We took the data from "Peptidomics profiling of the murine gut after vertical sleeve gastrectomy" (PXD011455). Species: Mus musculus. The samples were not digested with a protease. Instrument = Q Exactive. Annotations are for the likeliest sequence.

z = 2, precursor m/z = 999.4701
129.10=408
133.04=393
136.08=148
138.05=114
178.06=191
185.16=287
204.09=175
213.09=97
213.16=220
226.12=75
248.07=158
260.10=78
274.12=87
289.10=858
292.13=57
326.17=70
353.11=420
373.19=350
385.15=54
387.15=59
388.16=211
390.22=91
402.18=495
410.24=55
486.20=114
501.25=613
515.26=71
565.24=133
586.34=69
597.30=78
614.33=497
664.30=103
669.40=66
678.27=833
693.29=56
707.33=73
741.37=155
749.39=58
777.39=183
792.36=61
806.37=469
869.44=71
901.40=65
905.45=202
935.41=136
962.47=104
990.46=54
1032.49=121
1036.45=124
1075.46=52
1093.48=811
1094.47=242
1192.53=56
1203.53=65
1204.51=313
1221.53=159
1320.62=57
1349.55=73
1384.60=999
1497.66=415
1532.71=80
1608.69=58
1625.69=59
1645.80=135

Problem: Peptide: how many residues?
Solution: 17 residues in total.

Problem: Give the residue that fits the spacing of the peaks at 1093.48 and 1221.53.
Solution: Subtraction gives 128.05, which matches the residue mass of glutamine (Q) (128.06).

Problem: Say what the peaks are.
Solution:
353.11  y3 +C(+57.02)SS
678.27  y6 +PDI
806.37  y7 +K
935.41  y8 +E
1036.45  y9 +T
1093.48  y10 +G
1221.53  y11 +Q
1384.60  y12 +Y
213.16  b2 +IV
373.19  b3 +C(+57.02)
501.25  b4 +Q
614.33  b5 +L
777.39  b6 +Y
905.45  b7 +Q
962.47  b8 +G
1645.80  b14
1075.46  y10-H2O
1203.53  y11-H2O
1204.51  y11-NH3
597.30  b5-NH3
185.16  a2
586.34  a5
990.46  precursor-H2O²⁺
213.09  int PD
248.07  int C(+57.02)S
260.10  int VC(+57.02)
274.12  int IC(+57.02)
289.10  int C(+57.02)Q
292.13  int YQ
326.17  int PDI
388.16  int VC(+57.02)Q
402.18  int C(+57.02)QL
486.20  int PDIC(+57.02)
565.24  int C(+57.02)QLY
133.04  Imm-C(cam)
136.08  Imm-Y

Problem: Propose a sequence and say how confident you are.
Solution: IVC(+57.02)QLYQGTEKPDIC(+57.02)SS
Est. probability: 0.99
Runners-up: n/a

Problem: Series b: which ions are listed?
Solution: b2, b3, b4, b5, b6, b7, b8 and b14.

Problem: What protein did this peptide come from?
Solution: Gamma-interferon-inducible lysosomal thiol reductase (Ifi30, Q9ESY9), residues 221 to 237.